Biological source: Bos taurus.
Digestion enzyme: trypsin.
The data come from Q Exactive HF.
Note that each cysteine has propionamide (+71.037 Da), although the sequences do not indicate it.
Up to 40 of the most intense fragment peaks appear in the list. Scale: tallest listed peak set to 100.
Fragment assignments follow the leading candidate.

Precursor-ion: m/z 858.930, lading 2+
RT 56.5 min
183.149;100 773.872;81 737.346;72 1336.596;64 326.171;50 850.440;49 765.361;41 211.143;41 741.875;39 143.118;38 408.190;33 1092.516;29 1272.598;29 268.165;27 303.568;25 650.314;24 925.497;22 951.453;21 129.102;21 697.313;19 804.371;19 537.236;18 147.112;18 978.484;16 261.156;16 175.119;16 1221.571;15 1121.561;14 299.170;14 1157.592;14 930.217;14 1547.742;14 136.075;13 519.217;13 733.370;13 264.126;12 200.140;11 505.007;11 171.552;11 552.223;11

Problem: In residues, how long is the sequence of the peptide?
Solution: A total of 15 residues.

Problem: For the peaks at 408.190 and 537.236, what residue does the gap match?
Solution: Peak-to-peak difference 129.046; matches glutamate (E), residue mass 129.043.

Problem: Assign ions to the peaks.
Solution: {"y1 +K": 147.112, "y2 +N": 261.156, "y3 +M[Oxidation]": 408.190, "y4 +E": 537.236, "y5 +L": 650.314, "y6 +S": 737.346, "y7 +L": 850.440, "y8 +Q": 978.484, "y9 +N": 1092.516, "y10 +E": 1221.571, "y11 +D": 1336.596, "y13++ +PI": 773.872, "b3 +GLP": 268.165, "y1-H2O": 129.102, "y4-H2O": 519.217, "y11-CH4SO": 1272.598, "y13-CH4SO++": 741.875, "y13-NH3++": 765.361, "a2": 143.118, "int. LP-CO": 183.149, "int. LP": 211.143, "int. PID": 326.171, "int. PIDENQ": 697.313}

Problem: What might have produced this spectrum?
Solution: GLPIDENQLSLEM[Oxidation]NK (very high)

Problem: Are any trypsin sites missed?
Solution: Count: 0.

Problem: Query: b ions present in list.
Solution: b3.

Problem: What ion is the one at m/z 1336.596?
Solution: m/z 1336.596 is labelled y11, which refers to the last 11 residues (DENQLSLEMNK), charge 1+.